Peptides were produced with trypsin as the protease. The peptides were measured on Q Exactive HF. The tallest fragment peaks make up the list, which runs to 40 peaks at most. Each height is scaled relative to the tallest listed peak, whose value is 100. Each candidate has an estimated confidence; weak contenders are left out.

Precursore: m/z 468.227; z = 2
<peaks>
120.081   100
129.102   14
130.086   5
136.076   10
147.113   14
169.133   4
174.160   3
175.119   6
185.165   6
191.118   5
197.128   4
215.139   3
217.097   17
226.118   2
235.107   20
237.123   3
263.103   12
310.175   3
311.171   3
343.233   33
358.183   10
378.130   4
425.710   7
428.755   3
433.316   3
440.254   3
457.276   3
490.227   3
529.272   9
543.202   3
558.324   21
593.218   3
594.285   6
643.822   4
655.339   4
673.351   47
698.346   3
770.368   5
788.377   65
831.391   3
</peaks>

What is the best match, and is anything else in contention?
FDDTNPVK - near certain, 99%

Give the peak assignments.
immonium F 120.081, y1-H2O+ 129.102, y1-NH3+ 130.086, y1+ 147.113, int PV-CO 169.133, int PV 197.128, a2+ 235.107, b2+ 263.103, int NPV 311.171, y3+ 343.233, b3+ 378.130, y4-NH3+ 440.254, y4+ 457.276, y5+ 558.324, b5+ 593.218, y6-H2O+ 655.339, y6+ 673.351, y7-H2O+ 770.368, y7+ 788.377

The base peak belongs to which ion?
The peak at m/z 120.081 comes from immonium F, that is, the immonium ion of phenylalanine.

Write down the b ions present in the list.
b2, b3 and b5.

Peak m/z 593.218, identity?
m/z 593.218: b5+, the first 5 residues (FDDTN), charge 1+.